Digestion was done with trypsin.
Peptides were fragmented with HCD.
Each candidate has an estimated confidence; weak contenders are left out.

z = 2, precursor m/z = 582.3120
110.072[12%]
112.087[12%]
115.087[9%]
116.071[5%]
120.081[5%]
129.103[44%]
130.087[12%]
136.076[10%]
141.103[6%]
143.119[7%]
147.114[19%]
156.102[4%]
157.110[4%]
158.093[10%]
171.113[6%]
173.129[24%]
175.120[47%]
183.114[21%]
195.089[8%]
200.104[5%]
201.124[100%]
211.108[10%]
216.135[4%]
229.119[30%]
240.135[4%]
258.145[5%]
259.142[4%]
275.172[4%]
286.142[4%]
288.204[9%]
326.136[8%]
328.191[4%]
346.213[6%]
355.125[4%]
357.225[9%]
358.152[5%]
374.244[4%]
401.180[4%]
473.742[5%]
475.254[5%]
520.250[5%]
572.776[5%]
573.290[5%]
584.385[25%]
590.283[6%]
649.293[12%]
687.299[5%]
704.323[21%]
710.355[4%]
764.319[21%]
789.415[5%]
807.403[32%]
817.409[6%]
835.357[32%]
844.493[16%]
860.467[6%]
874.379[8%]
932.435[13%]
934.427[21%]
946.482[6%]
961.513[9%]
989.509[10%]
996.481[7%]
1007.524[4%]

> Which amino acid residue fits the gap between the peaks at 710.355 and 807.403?
Peak-to-peak difference 97.048; matches proline (P), residue mass 97.053.

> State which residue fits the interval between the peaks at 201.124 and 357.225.
Peak-to-peak difference 156.101; matches arginine (R), residue mass 156.101.

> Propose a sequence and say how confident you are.
#1 SIRPTFSAER, 0.99

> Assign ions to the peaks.
immonium R-NH3 at 112.087; immonium F at 120.081; y1-H2O at 157.110; y1-NH3 at 158.093; a2 at 173.129; y1 at 175.120; b2-H2O at 183.114; b2 at 201.124; b3 at 357.225; y8-NH3 2+ at 473.742; y6 at 710.355; y7 at 807.403; b8 at 860.467; y8-NH3 at 946.482; a9 at 961.513; b9 at 989.509
Likely co-fragmented peptide: EVDINDEAQK, charge 2, m/z 580.77; its peaks: y1 at 147.114; b2 at 229.119; y2 at 275.172; y3 at 346.213; y4 at 475.254; y5 at 590.283; y6 at 704.323; y7 at 817.409; y8 at 932.435